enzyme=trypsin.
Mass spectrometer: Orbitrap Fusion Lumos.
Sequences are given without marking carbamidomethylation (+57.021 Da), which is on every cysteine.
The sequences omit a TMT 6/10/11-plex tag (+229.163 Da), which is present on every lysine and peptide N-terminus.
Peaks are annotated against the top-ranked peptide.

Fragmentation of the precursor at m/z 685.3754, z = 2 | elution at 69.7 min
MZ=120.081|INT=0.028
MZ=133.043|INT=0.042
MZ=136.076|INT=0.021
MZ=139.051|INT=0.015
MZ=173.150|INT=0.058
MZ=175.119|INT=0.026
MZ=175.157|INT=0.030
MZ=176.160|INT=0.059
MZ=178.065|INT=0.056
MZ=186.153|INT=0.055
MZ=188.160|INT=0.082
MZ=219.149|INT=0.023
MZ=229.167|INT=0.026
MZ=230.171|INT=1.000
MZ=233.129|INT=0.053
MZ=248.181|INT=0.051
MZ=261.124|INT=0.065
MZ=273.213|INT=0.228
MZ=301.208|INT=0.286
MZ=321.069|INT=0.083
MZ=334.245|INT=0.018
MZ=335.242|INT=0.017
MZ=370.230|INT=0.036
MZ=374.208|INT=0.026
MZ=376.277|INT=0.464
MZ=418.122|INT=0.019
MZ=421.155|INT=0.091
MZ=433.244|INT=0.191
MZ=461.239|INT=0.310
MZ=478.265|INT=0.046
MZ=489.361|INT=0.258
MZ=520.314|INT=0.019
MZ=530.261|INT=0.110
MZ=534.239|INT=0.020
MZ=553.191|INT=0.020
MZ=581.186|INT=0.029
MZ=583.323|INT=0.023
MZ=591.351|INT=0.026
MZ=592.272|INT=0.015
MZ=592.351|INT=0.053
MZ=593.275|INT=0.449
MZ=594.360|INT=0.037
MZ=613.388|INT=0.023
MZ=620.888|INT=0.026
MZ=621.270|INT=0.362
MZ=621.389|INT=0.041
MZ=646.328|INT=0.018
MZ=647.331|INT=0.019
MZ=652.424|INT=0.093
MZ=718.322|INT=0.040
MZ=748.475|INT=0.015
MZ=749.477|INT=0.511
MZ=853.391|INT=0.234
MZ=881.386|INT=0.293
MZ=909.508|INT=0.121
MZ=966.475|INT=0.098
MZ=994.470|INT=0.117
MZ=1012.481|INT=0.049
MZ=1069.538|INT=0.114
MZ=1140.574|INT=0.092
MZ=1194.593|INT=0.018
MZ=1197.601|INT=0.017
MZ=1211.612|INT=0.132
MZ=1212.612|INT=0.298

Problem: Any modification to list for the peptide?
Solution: No reportable modification.

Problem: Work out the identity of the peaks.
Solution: 230.171 whole tag, 749.477 y4, 376.277 y1, 593.275 a3, 621.270 b3, 461.239 b2, 881.386 b5, 301.208 b1, 489.361 y2, 853.391 a5, 273.213 a1, 433.244 a2, 909.508 y5, 994.470 b6, 1069.538 y6, 966.475 a6, 652.424 y3, 421.155 internal-CPY, 321.069 internal-CC, 261.124 internal-PY, 233.129 internal-PY-CO, 133.043 C(cam) immonium, 718.322 b4, 581.186 internal-CCPY, 374.208 internal-PYL, 136.076 Y immonium, 534.239 internal-CPYL, 418.122 internal-CCP

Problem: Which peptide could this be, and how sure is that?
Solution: ACCPYLK [0.99]

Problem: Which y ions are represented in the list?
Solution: y1, y2, y3, y4, y5 and y6.

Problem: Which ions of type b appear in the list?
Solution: b1, b2, b3, b4, b5 and b6.

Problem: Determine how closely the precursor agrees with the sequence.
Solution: The m/z should be 685.3723 in theory, so the error is +4.6 ppm.